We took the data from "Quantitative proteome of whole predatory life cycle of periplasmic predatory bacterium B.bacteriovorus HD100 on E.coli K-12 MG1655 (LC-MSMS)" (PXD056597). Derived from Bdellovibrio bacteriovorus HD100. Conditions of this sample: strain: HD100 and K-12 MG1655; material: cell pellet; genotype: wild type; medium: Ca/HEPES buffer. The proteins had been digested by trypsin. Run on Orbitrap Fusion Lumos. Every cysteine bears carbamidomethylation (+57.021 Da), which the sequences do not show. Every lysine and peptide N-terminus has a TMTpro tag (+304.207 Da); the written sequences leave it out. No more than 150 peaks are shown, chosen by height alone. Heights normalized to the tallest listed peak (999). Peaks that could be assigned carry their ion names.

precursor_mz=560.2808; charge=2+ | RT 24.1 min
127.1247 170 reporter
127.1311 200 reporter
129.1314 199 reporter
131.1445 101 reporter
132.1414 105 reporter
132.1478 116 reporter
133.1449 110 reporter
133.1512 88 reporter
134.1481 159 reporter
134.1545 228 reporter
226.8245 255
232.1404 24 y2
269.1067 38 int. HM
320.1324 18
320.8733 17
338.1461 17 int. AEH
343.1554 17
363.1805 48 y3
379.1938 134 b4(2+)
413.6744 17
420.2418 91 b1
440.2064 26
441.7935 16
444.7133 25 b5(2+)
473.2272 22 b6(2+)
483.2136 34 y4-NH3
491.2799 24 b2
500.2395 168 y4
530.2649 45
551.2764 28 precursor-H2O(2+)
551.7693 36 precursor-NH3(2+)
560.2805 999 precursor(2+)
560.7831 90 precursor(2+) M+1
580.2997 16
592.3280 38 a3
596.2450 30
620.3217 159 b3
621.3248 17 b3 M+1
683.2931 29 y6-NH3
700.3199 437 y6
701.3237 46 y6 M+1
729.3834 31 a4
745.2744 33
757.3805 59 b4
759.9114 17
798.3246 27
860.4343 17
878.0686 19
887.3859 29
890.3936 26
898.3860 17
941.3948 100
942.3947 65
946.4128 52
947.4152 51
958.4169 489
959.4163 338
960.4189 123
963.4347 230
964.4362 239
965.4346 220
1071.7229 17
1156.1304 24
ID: DAEHMGR (99%)
Formula: C39[13C]7H75N13[15N]2O15S
Theoretical neutral mass: 1118.5463 Da
Precursor mass error: +0.6 ppm
Backbone bonds with an ion: 6 of 6
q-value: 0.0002
From protein: Protein translocase subunit SecA (secA, Q6MR29)
Organism: Bdellovibrio bacteriovorus
Measured neutral mass: 1118.547 Da
Residues the ladder does not order: none